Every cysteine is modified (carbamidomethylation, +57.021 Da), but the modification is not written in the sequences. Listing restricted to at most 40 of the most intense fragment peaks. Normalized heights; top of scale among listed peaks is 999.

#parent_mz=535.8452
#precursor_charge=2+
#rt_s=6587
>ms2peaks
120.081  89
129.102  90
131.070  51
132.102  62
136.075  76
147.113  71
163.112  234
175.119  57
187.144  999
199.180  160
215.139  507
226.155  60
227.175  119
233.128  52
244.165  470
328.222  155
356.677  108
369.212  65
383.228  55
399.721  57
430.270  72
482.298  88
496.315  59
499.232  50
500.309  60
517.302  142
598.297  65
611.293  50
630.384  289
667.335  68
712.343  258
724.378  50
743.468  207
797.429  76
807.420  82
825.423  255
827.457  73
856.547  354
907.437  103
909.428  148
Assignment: TLLLLSSVPK
Confidence: 99%
PTMs: none; Calculated monoisotopic mass: 1069.6747 Da; Matched intensity: 61%; Protein: Glucocorticoid receptor (NR3C1, P04150); Observed mass: 1069.676 Da
Peak identities:
| m/z | ion |
|---|---|
| 187.144 | a2 |
| 215.139 | b2 |
| 244.165 | y2 |
| 856.547 | y8 |
| 630.384 | y6 |
| 743.468 | y7 |
| 199.180 | int(LL-28) |
| 328.222 | b3 |
| 517.302 | y5 |
| 227.175 | int(LL) |
| 129.102 | y1-18 |
| 430.270 | y4 |
| 147.113 | y1 |
| 226.155 | y2-18 |

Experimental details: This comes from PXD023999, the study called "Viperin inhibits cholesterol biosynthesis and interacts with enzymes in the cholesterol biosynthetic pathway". Taxonomy: Homo sapiens. Sample conditions: strain: HEK293T; material: cells; genotype: 3x-FLAG-viperin overexpression; treatment: anti-FLAG pull-down; extract: anti-FLAG immunoprecipitation. Proteins were cut into peptides with trypsin. Instrument and fragmentation method: Orbitrap Fusion, HCD.